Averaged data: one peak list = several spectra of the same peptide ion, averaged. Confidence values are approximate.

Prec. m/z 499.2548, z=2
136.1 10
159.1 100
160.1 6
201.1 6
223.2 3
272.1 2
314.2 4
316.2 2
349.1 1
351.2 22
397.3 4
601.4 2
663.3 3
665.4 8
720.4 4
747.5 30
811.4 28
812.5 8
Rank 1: SVM[Oxidation]AELFGK (prob. 90%)
Modified residues: oxidation on M3
Explained intensity: 67%
Cleavages seen: 2 of 8
Order not shown by the fragments: S1-V2, M3-L6, F7-K9
What each peak is: 159.1 -> a2; 316.2 -> b3-H2O; 351.2 -> y3; 397.3 -> y7-H2O(2+); 811.4 -> y7; 812.5 -> y7 13C

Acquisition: In terms of species, the sample is from Zea mays. Fragment ions were generated by HCD. Fragment tolerance: 0.5 m/z.